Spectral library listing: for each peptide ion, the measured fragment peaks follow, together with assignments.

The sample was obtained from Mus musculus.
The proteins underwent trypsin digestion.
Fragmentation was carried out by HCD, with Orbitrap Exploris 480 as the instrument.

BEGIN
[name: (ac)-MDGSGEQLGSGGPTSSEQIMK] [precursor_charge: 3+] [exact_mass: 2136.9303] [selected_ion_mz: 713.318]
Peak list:
110.07 : 15
120.08 : 17
129.10 : 27 (y1-H2O)
146.06 : 81 (a1)
147.11 : 30 (y1)
174.06 : 100 (b1)
187.14 : 32
215.14 : 47
278.15 : 37 (y2)
289.09 : 44 (b2)
314.21 : 17
315.13 : 20 (GEQ internal)
346.11 : 36 (b3)
433.14 : 18 (b4)
510.76 : 48 (y9^2)
574.21 : 16
611.30 : 44
639.32 : 24
648.34 : 14 (y5)
687.28 : 19
735.37 : 38 (y6)
751.37 : 19 (y15-H2O^2)
822.40 : 56 (y7)
841.39 : 46
894.44 : 14
923.45 : 29 (y8)
964.48 : 15
965.47 : 18
999.45 : 41
1020.51 : 61 (y9)
1077.52 : 28 (y10)
1112.54 : 22
1134.55 : 41 (y11)
1135.57 : 21
1180.59 : 19
1211.62 : 18
1221.59 : 35 (y12)
1260.58 : 19 (y13-H2O)
1278.60 : 73 (y13)
1391.68 : 19 (y14)
END
Estimated confidence: very high

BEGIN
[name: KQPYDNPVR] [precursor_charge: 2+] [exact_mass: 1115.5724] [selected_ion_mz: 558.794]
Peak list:
110.07 : 5
129.07 : 5
129.10 : 52
130.09 : 4
147.08 : 5
147.11 : 8
175.07 : 5
175.12 : 6 (y1)
205.10 : 4
222.12 : 8
226.08 : 7
239.15 : 16 (b2-H2O)
240.13 : 15 (b2-NH3)
244.09 : 6
257.16 : 8 (b2)
260.20 : 4
428.29 : 8
430.72 : 7 (y7^2)
463.72 : 4
485.28 : 11 (y4)
485.74 : 10 (y8-H2O^2)
487.27 : 5
541.28 : 4
542.33 : 6
571.32 : 22
600.31 : 4 (y5)
653.37 : 4
670.39 : 8
718.88 : 8
743.37 : 4
763.37 : 4 (y6)
771.44 : 9
800.39 : 9
815.43 : 4
857.41 : 11
860.43 : 100 (y7)
872.49 : 7
944.44 : 8
971.46 : 4 (y8-NH3)
988.49 : 9 (y8)
END
Estimated confidence: very high

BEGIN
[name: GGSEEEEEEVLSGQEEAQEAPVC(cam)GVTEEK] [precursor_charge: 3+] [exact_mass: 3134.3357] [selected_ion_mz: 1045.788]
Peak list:
113.17 : 5
200.10 : 5 (AQ internal)
258.11 : 6 (QE internal)
259.09 : 7 (EE internal)
276.16 : 5 (y2)
329.15 : 7 (EAQ internal)
506.25 : 14 (y4)
509.75 : 22 (y9^2)
531.20 : 4
545.27 : 6 (y10^2)
589.21 : 6 (b6)
602.24 : 5
662.34 : 10 (y6)
700.23 : 5
718.25 : 7 (b7)
730.31 : 4
743.35 : 5
822.37 : 21 (y7)
829.28 : 5 (b8-H2O)
843.37 : 6
847.30 : 8 (b8)
859.34 : 8
872.39 : 4
930.38 : 7
958.33 : 7 (b9-H2O)
972.43 : 7
976.33 : 14 (b9)
1018.49 : 100 (y9)
1057.39 : 7 (b10-H2O)
1071.51 : 4 (y10-H2O)
1075.41 : 24 (b10)
1089.53 : 38 (y10)
1170.48 : 6 (b11-H2O)
1188.49 : 14 (b11)
1200.56 : 4 (y11-H2O)
1218.57 : 23 (y11)
1275.53 : 6 (b12)
1329.59 : 7 (y12-NH3)
1346.62 : 10 (y12)
1417.67 : 8 (y13)
END
Estimated confidence: very high